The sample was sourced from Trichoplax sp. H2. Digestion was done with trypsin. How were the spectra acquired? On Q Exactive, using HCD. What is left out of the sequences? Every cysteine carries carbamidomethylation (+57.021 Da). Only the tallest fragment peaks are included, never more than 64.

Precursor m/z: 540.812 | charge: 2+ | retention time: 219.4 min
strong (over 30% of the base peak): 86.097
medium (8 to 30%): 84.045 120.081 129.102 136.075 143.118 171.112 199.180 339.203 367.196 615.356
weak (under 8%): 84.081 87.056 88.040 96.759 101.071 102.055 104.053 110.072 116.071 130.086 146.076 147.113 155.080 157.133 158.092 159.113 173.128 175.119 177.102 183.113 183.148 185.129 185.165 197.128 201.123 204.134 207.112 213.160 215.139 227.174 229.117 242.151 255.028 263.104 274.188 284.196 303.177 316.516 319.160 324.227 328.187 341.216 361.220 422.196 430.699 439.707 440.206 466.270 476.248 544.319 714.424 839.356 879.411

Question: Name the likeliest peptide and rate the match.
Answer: (pyro)-QAALVALQQR - confident, 99%

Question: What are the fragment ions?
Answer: 175.119: y1; 303.177: y2; 544.319: y4; 615.356: y5; 714.424: y6; 367.196: b4; 158.092: y1-NH3; 84.045: a1; 155.080: a2; 339.203: a4; 143.118: internal-VA-CO; 157.133: internal-AL-CO; 171.112: internal-VA; 185.129: internal-AL; 185.165: internal-LV-CO; 213.160: internal-LV; 242.151: internal-LQ; 284.196: internal-ALV; 86.097: immonium L/I; 101.071: immonium Q

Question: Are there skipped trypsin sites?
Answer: None were missed.

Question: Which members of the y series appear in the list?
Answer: y1, y2, y4, y5 and y6.

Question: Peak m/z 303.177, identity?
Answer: Ion y2 is the peak at m/z 303.177: the last 2 residues (QR), charge 1+.